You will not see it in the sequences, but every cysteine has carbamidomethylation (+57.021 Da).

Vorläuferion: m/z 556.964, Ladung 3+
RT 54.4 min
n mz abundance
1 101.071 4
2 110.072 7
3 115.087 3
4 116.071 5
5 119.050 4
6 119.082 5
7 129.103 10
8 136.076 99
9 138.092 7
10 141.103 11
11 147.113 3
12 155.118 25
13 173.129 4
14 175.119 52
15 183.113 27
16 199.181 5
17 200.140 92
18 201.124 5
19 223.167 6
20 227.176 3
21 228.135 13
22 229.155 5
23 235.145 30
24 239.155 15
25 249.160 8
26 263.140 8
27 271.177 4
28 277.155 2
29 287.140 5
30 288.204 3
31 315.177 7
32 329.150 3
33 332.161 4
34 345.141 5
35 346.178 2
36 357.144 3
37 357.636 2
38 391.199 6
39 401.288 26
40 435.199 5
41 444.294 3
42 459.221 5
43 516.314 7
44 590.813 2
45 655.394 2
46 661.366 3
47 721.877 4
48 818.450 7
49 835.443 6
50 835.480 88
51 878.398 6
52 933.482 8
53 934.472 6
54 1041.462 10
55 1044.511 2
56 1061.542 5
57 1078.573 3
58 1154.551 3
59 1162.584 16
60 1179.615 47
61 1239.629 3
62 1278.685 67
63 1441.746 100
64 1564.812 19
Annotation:
* 1441.746 = y11+
* 136.076 = immonium Y
* 200.140 = a2+
* 835.480 = y6+
* 1278.685 = y10+
* 175.119 = y1+
* 1179.615 = y9+
* 235.145 = internal-YV-CO
* 183.113 = internal-VT-H2O
* 401.288 = y3+
* 1162.584 = y9-NH3+
* 228.135 = b2+
* 933.482 = y7-NH3+
* 263.140 = internal-YV
* 249.160 = internal-LY-CO
* 818.450 = y6-NH3+
* 516.314 = y4+
* 391.199 = b3+
* 345.141 = internal-TQD
* 201.124 = internal-VT
* 199.181 = internal-LL-CO
* 435.199 = internal-DYR
* 1061.542 = y8-NH3+
* 271.177 = y2-NH3+
* 101.071 = immonium Q
* 173.129 = internal-VT-CO
* 1078.573 = y8+
* 288.204 = y2+
* 227.176 = internal-LL
* 655.394 = y5-NH3+
* 277.155 = internal-LY
Best candidate: NLYVTQDYRDLLR, confident, 99%
Elemental formula: C74H117N21O23 | Matched intensity: 79% | Cleavages seen: 9 of 12 | Stretches of unproven order: N1-L2, Q6-D7, Y8-R9

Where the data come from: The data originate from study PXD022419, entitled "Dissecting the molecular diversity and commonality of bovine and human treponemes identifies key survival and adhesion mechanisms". Recorded for this sample: material: cell pellet. Enzyme used for proteolysis: trypsin. Acquisition was done on Q Exactive.